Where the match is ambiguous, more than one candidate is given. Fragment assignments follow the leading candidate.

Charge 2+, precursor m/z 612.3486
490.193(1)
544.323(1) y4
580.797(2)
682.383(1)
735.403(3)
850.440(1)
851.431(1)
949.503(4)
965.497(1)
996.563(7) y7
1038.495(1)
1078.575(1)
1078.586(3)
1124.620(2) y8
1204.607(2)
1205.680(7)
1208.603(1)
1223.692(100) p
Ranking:
* VQTK[+86.0368]HFHIK (confidence 35%)

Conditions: The sample comes from Mus musculus. The sample: material: kidney. The sample was digested using trypsin. MS used: timsTOF Pro. The peak lists were processed by MaxQuant, which moves fragments of known charge to their 1+ m/z.